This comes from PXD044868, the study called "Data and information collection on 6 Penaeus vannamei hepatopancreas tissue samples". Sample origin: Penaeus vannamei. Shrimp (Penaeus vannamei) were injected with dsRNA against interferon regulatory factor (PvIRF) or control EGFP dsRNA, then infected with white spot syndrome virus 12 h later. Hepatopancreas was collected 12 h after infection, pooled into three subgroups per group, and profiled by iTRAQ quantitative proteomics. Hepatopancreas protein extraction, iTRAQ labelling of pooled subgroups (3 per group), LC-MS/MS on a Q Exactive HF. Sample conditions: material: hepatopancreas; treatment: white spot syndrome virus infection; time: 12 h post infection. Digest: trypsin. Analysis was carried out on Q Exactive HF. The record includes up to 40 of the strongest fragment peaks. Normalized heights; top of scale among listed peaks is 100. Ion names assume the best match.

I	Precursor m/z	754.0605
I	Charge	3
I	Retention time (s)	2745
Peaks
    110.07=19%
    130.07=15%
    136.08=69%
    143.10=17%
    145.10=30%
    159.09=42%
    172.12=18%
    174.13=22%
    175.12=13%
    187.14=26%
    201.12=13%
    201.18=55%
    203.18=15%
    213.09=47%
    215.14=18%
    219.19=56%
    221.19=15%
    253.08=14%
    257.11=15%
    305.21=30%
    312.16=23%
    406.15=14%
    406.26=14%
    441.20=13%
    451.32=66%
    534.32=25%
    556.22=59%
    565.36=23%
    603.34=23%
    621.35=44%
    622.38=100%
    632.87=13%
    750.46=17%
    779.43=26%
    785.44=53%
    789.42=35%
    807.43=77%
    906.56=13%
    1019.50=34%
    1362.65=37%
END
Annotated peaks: 136.08 -> imm(Y) | 159.09 -> imm(W) | 213.09 -> internal PD | 312.16 -> internal PDV | 406.26 -> b1 | 441.20 -> internal PDVE | 451.32 -> y1 | 534.32 -> b2 | 556.22 -> internal PDVED | 565.36 -> y2 | 603.34 -> b3-H2O | 621.35 -> b3 | 622.38 -> y3 | 779.43 -> a4 | 785.44 -> y4 | 789.42 -> b4-H2O | 807.43 -> b4 | 1019.50 -> b6 | 1362.65 -> b9
Best match: (+304.21)-TQSWPDVEDLYGNK(+304.21)
Confidence: 0.99
Lower-ranked matches: none found
PTMs: an iTRAQ 8-plex tag on the N-terminus and an iTRAQ 8-plex tag on K14 | Cleavages seen: 10 of 13 | Protein match: Eukaryotic translation initiation factor 3 subunit L (C7M84_009769, A0A3R7PHG7) | Precursor neutral mass: 2259.160 Da | Residues whose order the peaks leave open: P5-D6, V7-D9